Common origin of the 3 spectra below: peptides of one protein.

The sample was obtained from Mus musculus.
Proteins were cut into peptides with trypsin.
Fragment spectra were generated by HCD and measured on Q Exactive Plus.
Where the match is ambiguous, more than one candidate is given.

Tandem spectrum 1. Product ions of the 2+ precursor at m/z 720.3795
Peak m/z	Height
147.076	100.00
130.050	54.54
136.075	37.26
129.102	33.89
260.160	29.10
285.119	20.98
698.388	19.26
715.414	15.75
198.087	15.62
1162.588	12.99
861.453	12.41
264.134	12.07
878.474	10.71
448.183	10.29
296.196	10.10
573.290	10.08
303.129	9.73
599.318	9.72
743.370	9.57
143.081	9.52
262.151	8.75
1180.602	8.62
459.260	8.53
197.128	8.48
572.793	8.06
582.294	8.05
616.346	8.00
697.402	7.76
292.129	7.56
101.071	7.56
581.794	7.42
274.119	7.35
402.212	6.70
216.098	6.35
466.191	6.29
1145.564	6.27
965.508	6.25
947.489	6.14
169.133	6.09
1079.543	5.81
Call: QYKPVVYSNTIQ, 0.99
Peak assignments: 147.076 (y1), 260.160 (y2), 292.129 (b2), 616.346 (b5), 715.414 (b6), 878.474 (b7), 965.508 (b8), 1079.543 (b9), 1180.602 (b10), 130.050 (y1-NH3), 274.119 (b2-H2O), 402.212 (b3-H2O), 599.318 (b5-NH3), 697.402 (b6-H2O), 698.388 (b6-NH3), 861.453 (b7-NH3), 947.489 (b8-H2O), 1162.588 (b10-H2O), 581.794 (b10-H2O(2+)), 582.294 (b10-NH3(2+)), 101.071 (a1), 264.134 (a2), 169.133 (int. PV-CO), 197.128 (int. PV), 198.087 (int. NT-H2O), 216.098 (int. NT), 285.119 (int. SNT-H2O), 296.196 (int. PVV), 303.129 (int. SNT), 459.260 (int. PVVY), 466.191 (int. YSNT), 136.075 (Imm-Y)

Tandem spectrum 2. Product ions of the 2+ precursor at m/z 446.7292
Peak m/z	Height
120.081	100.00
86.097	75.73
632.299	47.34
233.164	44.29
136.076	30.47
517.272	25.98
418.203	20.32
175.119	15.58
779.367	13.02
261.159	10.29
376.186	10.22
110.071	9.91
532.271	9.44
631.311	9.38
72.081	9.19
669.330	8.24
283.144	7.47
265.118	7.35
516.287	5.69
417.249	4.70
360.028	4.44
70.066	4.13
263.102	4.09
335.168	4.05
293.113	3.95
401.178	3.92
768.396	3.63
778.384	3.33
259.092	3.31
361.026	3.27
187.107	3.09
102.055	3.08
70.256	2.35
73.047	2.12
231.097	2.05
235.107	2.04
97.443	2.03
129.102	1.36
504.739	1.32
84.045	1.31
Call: LFDVGGQ[+0.9840]R, 0.95
Peak assignments: 175.119 (y1), 418.203 (y4), 517.272 (y5), 632.299 (y6), 779.367 (y7), 261.159 (b2), 376.186 (b3), 532.271 (b5), 401.178 (y4-NH3), 233.164 (a2), 235.107 (int. FD-CO), 263.102 (int. FD), 72.081 (Imm-V), 86.097 (Imm-L/I), 120.081 (Imm-F)

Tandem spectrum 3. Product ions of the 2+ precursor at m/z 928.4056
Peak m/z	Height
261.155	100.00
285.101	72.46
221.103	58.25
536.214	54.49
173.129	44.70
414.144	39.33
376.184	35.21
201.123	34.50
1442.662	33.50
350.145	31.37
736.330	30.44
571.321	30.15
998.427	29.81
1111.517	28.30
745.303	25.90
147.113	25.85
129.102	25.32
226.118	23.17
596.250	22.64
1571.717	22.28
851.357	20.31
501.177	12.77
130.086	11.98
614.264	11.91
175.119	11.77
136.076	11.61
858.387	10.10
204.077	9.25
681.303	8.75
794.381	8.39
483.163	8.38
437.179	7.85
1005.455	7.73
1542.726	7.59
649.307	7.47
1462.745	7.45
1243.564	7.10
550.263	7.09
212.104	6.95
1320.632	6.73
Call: M[+15.9949]HESLMLFDSIC[+57.0215]N[+0.9840]NK, 0.90; else M[+15.9949]HESLMLFDSIC[+57.0215]NN[+0.9840]K, 0.05
The site of the modification is ambiguous.
Peak assignments (best match): 147.113 (y1), 261.155 (y2), 376.184 (y3), 536.214 (y4), 736.330 (y6), 851.357 (y7), 998.427 (y8), 1111.517 (y9), 1442.662 (y12), 1571.717 (y13), 285.101 (b2), 414.144 (b3), 501.177 (b4), 614.264 (b5), 745.303 (b6), 858.387 (b7), 1005.455 (b8), 129.102 (y1-H2O), 130.086 (y1-NH3), 221.103 (b2-CH4SO), 350.145 (b3-CH4SO), 437.179 (b4-CH4SO), 483.163 (b4-H2O), 550.263 (b5-CH4SO), 596.250 (b5-H2O), 681.303 (b6-CH4SO), 173.129 (int. SL-CO), 201.123 (int. SL)

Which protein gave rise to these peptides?
Guanine nucleotide-binding protein G(o) subunit alpha (Gnao1, P18872).

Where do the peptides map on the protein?
QYKPVVYSNTIQ (68-79), LFDVGGQR (199-206), MHESLMLFDSICNNK (244-258).

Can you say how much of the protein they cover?
The covered part amounts to 35 of 354 residues (10%).